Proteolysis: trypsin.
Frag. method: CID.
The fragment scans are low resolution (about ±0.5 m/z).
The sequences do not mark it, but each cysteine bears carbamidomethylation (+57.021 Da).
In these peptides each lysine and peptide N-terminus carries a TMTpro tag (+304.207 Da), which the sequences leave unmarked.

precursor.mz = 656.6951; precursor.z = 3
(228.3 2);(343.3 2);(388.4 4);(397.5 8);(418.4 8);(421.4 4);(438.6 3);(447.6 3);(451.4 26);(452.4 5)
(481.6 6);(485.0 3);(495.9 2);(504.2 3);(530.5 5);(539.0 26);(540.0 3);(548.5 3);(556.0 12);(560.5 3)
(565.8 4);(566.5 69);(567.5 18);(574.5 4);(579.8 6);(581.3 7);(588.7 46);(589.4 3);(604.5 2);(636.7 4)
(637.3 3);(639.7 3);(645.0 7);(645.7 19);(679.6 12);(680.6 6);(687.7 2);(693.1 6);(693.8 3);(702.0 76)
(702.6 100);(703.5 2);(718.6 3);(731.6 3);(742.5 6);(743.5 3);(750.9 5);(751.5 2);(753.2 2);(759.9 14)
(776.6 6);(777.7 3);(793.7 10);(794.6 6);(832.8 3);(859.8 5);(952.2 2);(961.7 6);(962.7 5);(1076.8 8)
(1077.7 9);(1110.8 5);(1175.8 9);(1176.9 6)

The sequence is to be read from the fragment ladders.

The neutral mass is 1967.063 Da for the 3+ precursor at m/z 656.6951.

Stepping through the y ions from the C-terminus, beginning from water plus a proton (19.018):
y1 451.4: +432.4 = K(+304.21)
y2 566.5: +115.1 = D
y3 679.6: +113.1 = L/I
y4 793.7: +114.1 = N
What is left from the last y ion to MH+: 1174.4 = residues not identified by this step

b series, N-terminal residue first, counted from a proton (1.007):
b1 418.4: +417.4 = L/I with the terminal +304.21
b2 604.5: +186.1 = W
b3 718.6: +114.1 = N
b4 832.8: +114.2 = N
b5 961.7: +128.9 = E
b6 1076.8: +115.1 = D
b7 1175.8: +99.0 = V

Sequence matched: IWNNEDVNLDK (theoretical mass 1967.061 Da). Caveat: nothing in these steps tells L from I.

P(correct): 0.99
Peaks accounted for: y4++ (397.5); b1 (418.4); y1 (451.4); y1 13C (452.4); b5++ (481.6); b6++ (539.0); y2-H2O (548.5); y2 (566.5); y2 13C (567.5); b7++ (588.7); b2 (604.5); b8++ (645.7); y3 (679.6); y3 13C (680.6); b9++ (702.0); b3 (718.6); y4 (793.7); y4 13C (794.6); b4 (832.8); b5 (961.7); b6 (1076.8); b7 (1175.8); b7 13C (1176.9)